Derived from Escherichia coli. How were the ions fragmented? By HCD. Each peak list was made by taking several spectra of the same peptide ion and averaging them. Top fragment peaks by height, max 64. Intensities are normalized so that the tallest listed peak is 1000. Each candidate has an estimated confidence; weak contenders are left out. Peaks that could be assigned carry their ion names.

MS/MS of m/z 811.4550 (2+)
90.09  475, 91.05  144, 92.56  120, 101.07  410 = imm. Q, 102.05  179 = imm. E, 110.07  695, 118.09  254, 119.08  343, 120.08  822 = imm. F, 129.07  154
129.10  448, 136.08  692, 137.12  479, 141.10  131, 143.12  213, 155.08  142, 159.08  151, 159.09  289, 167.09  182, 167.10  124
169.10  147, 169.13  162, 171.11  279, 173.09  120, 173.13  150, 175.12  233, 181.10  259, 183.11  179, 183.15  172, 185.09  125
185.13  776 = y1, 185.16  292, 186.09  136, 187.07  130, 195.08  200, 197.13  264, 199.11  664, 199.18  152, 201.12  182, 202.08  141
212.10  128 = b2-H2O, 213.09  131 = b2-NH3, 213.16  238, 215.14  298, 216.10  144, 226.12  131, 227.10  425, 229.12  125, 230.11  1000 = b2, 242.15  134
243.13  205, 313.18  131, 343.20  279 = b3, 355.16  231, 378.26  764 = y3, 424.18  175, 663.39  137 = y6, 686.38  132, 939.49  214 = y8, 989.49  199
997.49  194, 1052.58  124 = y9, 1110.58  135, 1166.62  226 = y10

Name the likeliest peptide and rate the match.
TQLINLFEVADGK[+8.0142]R[+10.0083] - firm

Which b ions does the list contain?
b2 and b3.